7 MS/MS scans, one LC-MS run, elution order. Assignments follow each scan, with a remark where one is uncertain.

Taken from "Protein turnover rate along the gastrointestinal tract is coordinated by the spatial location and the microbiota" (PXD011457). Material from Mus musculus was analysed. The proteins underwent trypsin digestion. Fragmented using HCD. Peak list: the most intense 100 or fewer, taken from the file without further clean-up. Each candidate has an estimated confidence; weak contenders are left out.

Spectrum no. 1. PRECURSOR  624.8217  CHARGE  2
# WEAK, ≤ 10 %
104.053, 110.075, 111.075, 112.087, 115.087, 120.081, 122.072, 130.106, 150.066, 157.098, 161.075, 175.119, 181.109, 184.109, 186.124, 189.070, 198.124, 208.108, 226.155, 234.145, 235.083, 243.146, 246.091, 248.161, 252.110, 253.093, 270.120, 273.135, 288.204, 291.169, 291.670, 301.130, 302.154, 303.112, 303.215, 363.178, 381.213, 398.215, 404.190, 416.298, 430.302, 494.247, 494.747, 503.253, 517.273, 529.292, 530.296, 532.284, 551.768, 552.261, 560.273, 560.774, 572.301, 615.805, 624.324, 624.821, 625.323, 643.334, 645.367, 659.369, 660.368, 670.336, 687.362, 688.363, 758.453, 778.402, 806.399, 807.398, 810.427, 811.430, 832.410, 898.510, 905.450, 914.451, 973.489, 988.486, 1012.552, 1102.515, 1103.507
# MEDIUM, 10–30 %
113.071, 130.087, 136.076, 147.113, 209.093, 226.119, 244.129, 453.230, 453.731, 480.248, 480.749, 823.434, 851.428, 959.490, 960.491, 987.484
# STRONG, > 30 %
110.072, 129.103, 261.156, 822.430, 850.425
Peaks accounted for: 147.113 y1 +K; 261.156 y2 +N; 398.215 y3 +H; 189.070 b2 +GM; 302.154 b3 +L; 529.292 b5 +AR; 687.362 b7 +GT; 850.425 b8 +Y; 987.484 b9 +H; 494.247 b9++; 129.103 y1-H2O; 130.087 y1-NH3; 243.146 y2-H2O; 244.129 y2-NH3; 670.336 b7-NH3; 832.410 b8-H2O; 161.075 a2; 659.369 a7; 822.430 a8; 959.490 a9; 615.805 precursor-NH3++; 624.324 precursor++; 252.110 internal HN; 273.135 internal YH-CO; 301.130 internal YH; 104.053 imm. M; 110.072 imm. H; 112.087 imm. R-NH3; 136.076 imm. Y; 111.075 imm. H isotope; 130.106 y1-H2O isotope; 494.747 b9++ isotope; 530.296 b5 isotope; 624.821 precursor++ isotope; 625.323 precursor++ 2nd isotope; 660.368 a7 isotope; 688.363 b7 isotope; 823.434 a8 isotope; 851.428 b8 isotope; 960.491 a9 isotope; 988.486 b9 isotope
Interpretation: GMLARGTYHNK picked at isotope +1
ID confidence: 0.99

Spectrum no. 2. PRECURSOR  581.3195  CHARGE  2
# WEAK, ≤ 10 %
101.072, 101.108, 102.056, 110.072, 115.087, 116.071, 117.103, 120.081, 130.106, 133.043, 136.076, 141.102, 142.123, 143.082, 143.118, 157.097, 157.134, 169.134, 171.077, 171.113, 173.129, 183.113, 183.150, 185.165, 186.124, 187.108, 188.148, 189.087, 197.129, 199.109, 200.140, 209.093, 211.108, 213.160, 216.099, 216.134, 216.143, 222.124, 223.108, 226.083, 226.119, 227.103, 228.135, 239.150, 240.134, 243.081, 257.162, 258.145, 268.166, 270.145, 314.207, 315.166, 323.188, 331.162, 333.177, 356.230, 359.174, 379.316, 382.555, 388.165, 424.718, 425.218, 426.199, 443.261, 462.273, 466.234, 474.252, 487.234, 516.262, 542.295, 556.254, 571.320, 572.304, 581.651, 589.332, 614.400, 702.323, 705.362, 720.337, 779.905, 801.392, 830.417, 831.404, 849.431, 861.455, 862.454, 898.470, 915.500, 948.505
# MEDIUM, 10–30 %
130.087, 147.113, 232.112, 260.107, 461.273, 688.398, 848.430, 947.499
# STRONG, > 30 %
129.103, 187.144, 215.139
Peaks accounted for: 147.113 y1 +K; 333.177 y3 +GE; 461.273 y4 +K; 589.332 y5 +Q; 688.398 y6 +V; 848.430 y7 +C(cam); 424.718 y7++; 947.499 y8 +V; 474.252 y8++; 215.139 b2 +TL; 314.207 b3 +V; 129.103 y1-H2O; 130.087 y1-NH3; 258.145 y2-H2O; 315.166 y3-H2O; 443.261 y4-H2O; 571.320 y5-H2O; 830.417 y7-H2O; 831.404 y7-NH3; 197.129 b2-H2O; 187.144 a2; 185.165 internal LV-CO; 186.124 internal KG; 200.140 internal VQ-CO; 213.160 internal LV; 228.135 internal VQ; 232.112 internal VC(cam)-CO; 257.162 internal QK; 260.107 internal VC(cam); 356.230 internal VQK; 359.174 internal VC(cam)V; 388.165 internal C(cam)VQ; 487.234 internal VC(cam)VQ; 516.262 internal C(cam)VQK; 101.072 imm. Q; 101.108 imm. K; 102.056 imm. E; 133.043 imm. C(cam); 130.106 y1-H2O isotope; 188.148 a2 isotope; 216.143 b2 isotope; 425.218 y7++ isotope; 462.273 y4 isotope; 849.431 y7 isotope; 948.505 y8 isotope
Interpretation: TLVC(cam)VQKGEK
ID confidence: 0.99

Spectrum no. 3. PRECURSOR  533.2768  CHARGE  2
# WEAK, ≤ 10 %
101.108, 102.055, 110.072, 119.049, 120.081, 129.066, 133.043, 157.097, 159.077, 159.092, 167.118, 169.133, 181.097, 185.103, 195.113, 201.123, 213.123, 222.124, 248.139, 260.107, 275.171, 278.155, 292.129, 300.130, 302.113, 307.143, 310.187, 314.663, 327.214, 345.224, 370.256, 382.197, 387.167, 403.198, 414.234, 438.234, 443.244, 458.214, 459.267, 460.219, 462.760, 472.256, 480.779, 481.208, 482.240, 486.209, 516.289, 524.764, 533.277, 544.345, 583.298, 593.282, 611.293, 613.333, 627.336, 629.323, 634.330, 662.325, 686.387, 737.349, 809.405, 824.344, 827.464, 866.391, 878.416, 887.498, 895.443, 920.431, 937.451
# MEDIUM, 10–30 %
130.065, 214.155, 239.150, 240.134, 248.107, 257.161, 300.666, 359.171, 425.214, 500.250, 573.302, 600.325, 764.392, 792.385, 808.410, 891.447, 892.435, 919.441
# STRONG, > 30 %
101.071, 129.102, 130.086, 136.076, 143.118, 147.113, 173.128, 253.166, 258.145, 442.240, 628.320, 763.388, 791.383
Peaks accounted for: 147.113 y1 +K; 275.171 y2 +Q; 438.234 y3 +Y; 895.443 y6 +RDW; 327.214 b2 +(cam)-IR; 442.240 b3 +D; 628.320 b4 +W; 314.663 b4++; 791.383 b5 +Y; 919.441 b6 +Q; 129.102 y1-H2O; 130.086 y1-NH3; 257.161 y2-H2O; 258.145 y2-NH3; 878.416 y6-NH3; 310.187 b2-NH3; 425.214 b3-NH3; 611.293 b4-NH3; 143.118 a1; 600.325 a4; 763.388 a5; 891.447 a6; 524.764 precursor-NH3++; 533.277 precursor++; 292.129 internal YQ; 302.113 internal DW; 458.214 internal RDW; 101.071 imm. Q; 101.108 imm. K; 136.076 imm. Y; 159.092 imm. W; 443.244 b3 isotope; 629.323 b4 isotope; 764.392 a5 isotope; 792.385 b5 isotope
Interpretation: (cam)-IRDWYQK
ID confidence: 0.85

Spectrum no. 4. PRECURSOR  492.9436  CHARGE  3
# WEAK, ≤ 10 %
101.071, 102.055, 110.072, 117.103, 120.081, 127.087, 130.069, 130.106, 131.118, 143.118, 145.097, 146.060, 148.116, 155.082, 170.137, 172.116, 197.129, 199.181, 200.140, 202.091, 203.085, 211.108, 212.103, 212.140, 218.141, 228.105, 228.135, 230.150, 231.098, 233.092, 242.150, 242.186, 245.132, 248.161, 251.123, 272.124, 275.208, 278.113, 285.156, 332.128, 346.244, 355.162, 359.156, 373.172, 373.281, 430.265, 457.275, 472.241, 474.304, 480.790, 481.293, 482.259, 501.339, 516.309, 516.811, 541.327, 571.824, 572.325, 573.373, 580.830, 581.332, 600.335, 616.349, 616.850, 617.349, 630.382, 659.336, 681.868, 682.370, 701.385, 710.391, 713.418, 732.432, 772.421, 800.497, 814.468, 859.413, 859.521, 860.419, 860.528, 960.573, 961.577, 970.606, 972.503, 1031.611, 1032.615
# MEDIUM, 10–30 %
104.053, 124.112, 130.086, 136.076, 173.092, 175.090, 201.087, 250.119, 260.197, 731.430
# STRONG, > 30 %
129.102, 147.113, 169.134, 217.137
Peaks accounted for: 147.113 y1 +K; 260.197 y2 +I; 373.281 y3 +L; 501.339 y4 +Q; 630.382 y5 +E; 731.430 y6 +T; 859.521 y7 +K; 430.265 y7++; 960.573 y8 +T; 480.790 y8++; 1031.611 y9 +A; 516.309 y9++; 580.830 y10++ +E; 616.349 y11++ +A; 681.868 y12++ +M; 245.132 b2 +LM; 129.102 y1-H2O; 130.086 y1-NH3; 242.186 y2-H2O; 713.418 y6-H2O; 571.824 y10-H2O++; 217.137 a2; 272.124 internal AEA; 332.128 internal MAE; 359.156 internal TEQ; 373.172 internal AEAT; 472.241 internal TEQL; 101.071 imm. Q; 102.055 imm. E; 104.053 imm. M; 130.106 y1-H2O isotope; 148.116 y1 isotope; 218.141 a2 isotope; 481.293 y8++ isotope; 516.811 y9++ isotope; 572.325 y10-H2O++ isotope; 581.332 y10++ isotope; 616.850 y11++ isotope; 617.349 y11++ 2nd isotope; 682.370 y12++ isotope; 732.432 y6 isotope; 860.528 y7 isotope; 961.577 y8 isotope; 1032.615 y9 isotope
Interpretation: LMAEATKTEQLIK picked at isotope +1
ID confidence: 0.99

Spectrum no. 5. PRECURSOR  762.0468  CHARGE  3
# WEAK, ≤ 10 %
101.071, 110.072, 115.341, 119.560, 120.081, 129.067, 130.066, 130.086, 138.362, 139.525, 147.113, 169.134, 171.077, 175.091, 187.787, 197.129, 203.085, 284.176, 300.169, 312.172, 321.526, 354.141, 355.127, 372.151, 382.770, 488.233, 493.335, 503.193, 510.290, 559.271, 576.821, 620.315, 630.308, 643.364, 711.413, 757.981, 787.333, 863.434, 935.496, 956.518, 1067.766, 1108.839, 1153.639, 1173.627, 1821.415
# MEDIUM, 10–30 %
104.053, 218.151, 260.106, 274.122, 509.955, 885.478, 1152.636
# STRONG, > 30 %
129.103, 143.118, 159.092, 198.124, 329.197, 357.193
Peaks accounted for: 147.113 y1 +K; 218.151 y2 +A; 711.413 y6; 885.478 y8 +SS; 956.518 y9 +A; 1152.636 y11 +PV; 576.821 y11++; 863.434 y16++; 357.193 b2 +(cam)-LW; 488.233 b3 +M; 559.271 b4 +A; 630.308 b5 +A; 129.103 y1-H2O; 130.086 y1-NH3; 143.118 a1; 329.197 a2; 169.134 internal PV-CO; 175.091 internal MA-CO; 197.129 internal PV; 203.085 internal MA; 260.106 internal MQ; 274.122 internal MAA; 372.151 internal QQD; 503.193 internal MQQD; 101.071 imm. Q; 104.053 imm. M; 110.072 imm. H; 159.092 imm. W; 1153.639 y11 isotope
Interpretation: (cam)-LWMAAMQQDPVASSHKIDAK
ID confidence: 0.65

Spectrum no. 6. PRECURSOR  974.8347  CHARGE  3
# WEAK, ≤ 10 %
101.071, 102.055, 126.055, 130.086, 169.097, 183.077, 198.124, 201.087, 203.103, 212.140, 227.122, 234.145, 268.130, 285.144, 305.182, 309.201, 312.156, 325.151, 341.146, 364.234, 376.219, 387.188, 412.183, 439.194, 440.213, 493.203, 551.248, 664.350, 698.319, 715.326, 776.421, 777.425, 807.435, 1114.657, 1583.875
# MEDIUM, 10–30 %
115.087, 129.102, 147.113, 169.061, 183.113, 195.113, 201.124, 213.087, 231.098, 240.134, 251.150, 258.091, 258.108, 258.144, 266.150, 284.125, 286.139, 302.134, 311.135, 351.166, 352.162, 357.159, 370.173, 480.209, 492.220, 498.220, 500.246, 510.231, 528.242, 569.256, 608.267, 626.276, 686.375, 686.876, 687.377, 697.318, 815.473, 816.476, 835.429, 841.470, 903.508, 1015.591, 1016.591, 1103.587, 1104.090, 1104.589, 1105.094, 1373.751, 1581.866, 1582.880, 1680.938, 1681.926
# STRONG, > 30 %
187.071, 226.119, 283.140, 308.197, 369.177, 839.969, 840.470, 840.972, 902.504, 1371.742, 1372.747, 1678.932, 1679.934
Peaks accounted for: 147.113 y1 +K; 234.145 y2 +S; 305.182 y3 +A; 376.219 y4 +A; 815.473 y8; 902.504 y9 +S; 1015.591 y10 +L; 1114.657 y11 +V; 1371.742 y13 +PC(cam); 686.375 y13++; 1581.866 y15 +PL; 1678.932 y16 +P; 839.969 y16++; 1103.587 y22++; 187.071 b2 +EG; 286.139 b3 +V; 387.188 b4 +T; 715.326 b8; 129.102 y1-H2O; 130.086 y1-NH3; 169.061 b2-H2O; 268.130 b3-H2O; 369.177 b4-H2O; 498.220 b5-H2O; 569.256 b6-H2O; 626.276 b7-H2O; 697.318 b8-H2O; 102.055 a1; 258.144 a3; 226.119 internal GAP; 258.108 internal EAG; 266.150 internal APP; 283.140 internal PQG; 284.125 internal TEA-H2O; 302.134 internal TEA; 308.197 internal PPL; 357.159 internal PC(cam)V; 370.173 internal PQGS; 528.242 internal PQGSSA; 664.350 internal PPLPC(cam)V; 101.071 imm. Q; 227.122 internal GAP isotope; 309.201 internal PPL isotope; 686.876 y13++ isotope; 687.377 y13++ 2nd isotope; 698.319 b8-H2O isotope; 816.476 y8 isotope; 840.470 y16++ isotope; 840.972 y16++ 2nd isotope; 841.470 y16++ 3rd isotope; 903.508 y9 isotope; 1016.591 y10 isotope; 1104.090 y22++ isotope; 1104.589 y22++ 2nd isotope; 1105.094 y22++ 3rd isotope; 1372.747 y13 isotope; 1373.751 y13 2nd isotope; 1582.880 y15 isotope; 1583.875 y15 2nd isotope; 1679.934 y16 isotope; 1680.938 y16 2nd isotope
Interpretation: EGVTEAGAPQGSSAPPLPC(cam)VLSPSRVAASK picked at isotope +2
ID confidence: 0.99

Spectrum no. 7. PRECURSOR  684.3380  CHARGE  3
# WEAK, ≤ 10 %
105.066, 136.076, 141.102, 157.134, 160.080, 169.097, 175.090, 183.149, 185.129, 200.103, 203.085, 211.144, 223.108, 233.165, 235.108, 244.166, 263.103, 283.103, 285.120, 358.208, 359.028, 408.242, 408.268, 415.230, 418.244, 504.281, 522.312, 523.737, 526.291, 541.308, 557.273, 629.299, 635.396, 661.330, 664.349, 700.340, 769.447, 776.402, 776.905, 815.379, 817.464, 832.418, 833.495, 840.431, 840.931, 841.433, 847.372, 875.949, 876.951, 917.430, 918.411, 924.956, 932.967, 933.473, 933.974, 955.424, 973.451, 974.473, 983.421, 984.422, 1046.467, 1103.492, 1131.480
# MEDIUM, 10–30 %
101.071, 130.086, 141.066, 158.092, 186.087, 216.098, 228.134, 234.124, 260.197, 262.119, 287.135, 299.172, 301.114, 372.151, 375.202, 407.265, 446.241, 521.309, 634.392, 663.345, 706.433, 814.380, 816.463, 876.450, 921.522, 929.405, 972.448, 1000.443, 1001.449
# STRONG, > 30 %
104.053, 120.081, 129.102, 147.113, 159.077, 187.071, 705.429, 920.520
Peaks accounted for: 147.113 y1 +K; 260.197 y2 +I; 407.265 y3 +F; 521.309 y4 +N; 634.392 y5 +L; 705.429 y6 +A; 833.495 y7 +Q; 920.520 y8 +S; 776.402 y14++; 840.431 y15++ +Q; 875.949 y16++ +A; 932.967 y17++ +N; 187.071 b2 +N(deam)A; 301.114 b3 +N; 372.151 b4 +A; 929.405 b9; 1000.443 b10 +A; 1131.480 b11 +M; 129.102 y1-H2O; 130.086 y1-NH3; 504.281 y4-NH3; 816.463 y7-NH3; 283.103 b3-H2O; 983.421 b10-NH3; 159.077 a2; 972.448 a10; 1103.492 a11; 157.134 internal AL-CO; 158.092 internal AN-CO; 175.090 internal AM-CO; 185.129 internal AL; 186.087 internal AN; 200.103 internal AQ; 203.085 internal AM; 216.098 internal SQ; 228.134 internal LN; 234.124 internal NF-CO; 262.119 internal NF; 287.135 internal SQA; 299.172 internal ALN; 375.202 internal LNF; 446.241 internal ALNF; 101.071 imm. Q; 104.053 imm. M; 120.081 imm. F; 160.080 a2 isotope; 408.268 y3 isotope; 522.312 y4 isotope; 635.396 y5 isotope; 706.433 y6 isotope; 776.905 y14++ isotope; 817.464 y7-NH3 isotope; 840.931 y15++ isotope; 841.433 y15++ 2nd isotope; 876.450 y16++ isotope; 876.951 y16++ 2nd isotope; 921.522 y8 isotope; 933.473 y17++ isotope; 933.974 y17++ 2nd isotope; 973.451 a10 isotope; 984.422 b10-NH3 isotope; 1001.449 b10 isotope
Interpretation: N(deam)ANAQERSGAMSQALNFIK
ID confidence: 0.65
Lower-ranked matches: NAN(deam)AQERSGAMSQALNFIK 0.35
The fragments leave the site open.